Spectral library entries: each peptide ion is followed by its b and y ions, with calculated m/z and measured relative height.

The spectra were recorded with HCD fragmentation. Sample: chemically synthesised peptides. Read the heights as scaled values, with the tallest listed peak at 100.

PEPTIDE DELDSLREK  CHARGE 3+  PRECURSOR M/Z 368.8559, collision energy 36
mz=147.113, h=30, assignment=y1 | mz=216.632, h=2, assignment=y3++ | mz=245.077, h=21, assignment=b2
mz=273.174, h=4, assignment=y4++ | mz=276.155, h=5, assignment=y2 | mz=316.690, h=45, assignment=y5++
mz=374.203, h=25, assignment=y6++ | mz=432.257, h=37, assignment=y3 | mz=545.341, h=37, assignment=y4
mz=632.373, h=94, assignment=y5 | mz=747.400, h=100, assignment=y6

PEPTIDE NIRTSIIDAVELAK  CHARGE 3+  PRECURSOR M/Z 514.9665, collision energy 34
mz=147.113, h=7, assignment=y1 | mz=218.150, h=11, assignment=y2 | mz=228.134, h=3, assignment=b2
mz=286.661, h=2, assignment=b5++ | mz=331.234, h=15, assignment=y3 | mz=384.235, h=4, assignment=b3
mz=460.277, h=18, assignment=y4 | mz=485.283, h=3, assignment=b4 | mz=559.345, h=19, assignment=y5
mz=572.315, h=42, assignment=b5 | mz=630.382, h=27, assignment=y6 | mz=685.399, h=100, assignment=b6
mz=745.409, h=72, assignment=y7 | mz=798.483, h=6, assignment=b7 | mz=858.493, h=13, assignment=y8
mz=913.510, h=10, assignment=b8 | mz=984.547, h=4, assignment=b9

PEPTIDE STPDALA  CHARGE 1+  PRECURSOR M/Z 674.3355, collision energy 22
mz=401.167, h=2, assignment=b4 | mz=472.204, h=28, assignment=b5 | mz=486.256, h=100, assignment=y5
mz=585.288, h=59, assignment=b6